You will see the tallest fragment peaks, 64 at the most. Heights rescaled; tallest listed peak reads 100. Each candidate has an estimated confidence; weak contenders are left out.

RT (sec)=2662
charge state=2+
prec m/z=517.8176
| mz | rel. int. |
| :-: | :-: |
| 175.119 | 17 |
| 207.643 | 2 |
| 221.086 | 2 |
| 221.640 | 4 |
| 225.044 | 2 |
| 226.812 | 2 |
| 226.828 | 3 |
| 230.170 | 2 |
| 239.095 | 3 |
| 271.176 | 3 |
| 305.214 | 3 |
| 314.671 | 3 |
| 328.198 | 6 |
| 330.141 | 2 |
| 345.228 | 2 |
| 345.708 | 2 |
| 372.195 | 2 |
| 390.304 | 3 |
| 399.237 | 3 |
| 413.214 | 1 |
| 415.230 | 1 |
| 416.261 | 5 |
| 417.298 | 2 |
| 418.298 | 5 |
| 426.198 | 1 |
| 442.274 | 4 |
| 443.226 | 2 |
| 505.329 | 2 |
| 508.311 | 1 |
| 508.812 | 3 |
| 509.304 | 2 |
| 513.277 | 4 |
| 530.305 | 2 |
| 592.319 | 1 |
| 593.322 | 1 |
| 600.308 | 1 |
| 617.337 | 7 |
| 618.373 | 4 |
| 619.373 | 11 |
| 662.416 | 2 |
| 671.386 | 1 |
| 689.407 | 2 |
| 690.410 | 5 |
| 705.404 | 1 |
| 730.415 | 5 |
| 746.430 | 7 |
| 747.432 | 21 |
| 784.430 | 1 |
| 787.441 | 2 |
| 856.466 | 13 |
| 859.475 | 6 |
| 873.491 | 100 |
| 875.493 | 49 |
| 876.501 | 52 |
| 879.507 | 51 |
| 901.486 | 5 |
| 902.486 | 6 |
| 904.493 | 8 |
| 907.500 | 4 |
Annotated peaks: 747.43 b5, 175.12 y1, 619.37 b3, 617.34 y6, 328.20 y3-NH3, 418.30 b1, 416.26 y4, 690.41 b4, 513.28 y5-NH3, 508.81 precursor-H2O²⁺, 305.21 cleaved tag, 271.18 y2-NH3, 399.24 y4-NH3, 390.30 a1, 330.14 internal-SNAG, 505.33 b2, 345.23 y3, 530.31 y5, 509.30 precursor-NH3²⁺, 662.42 a4, 600.31 y6-NH3
Peptide candidates:
1. [TMTpro]-LSNAGIR (99%)
Elemental formula: C38[13C]7H80N12[15N]2O13; Backbone bonds with an ion: 6 of 6; Neutral mass: 1033.621 Da; Stretches of unproven order: none

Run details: Protease for the digest: trypsin. MS used: Orbitrap Fusion Lumos.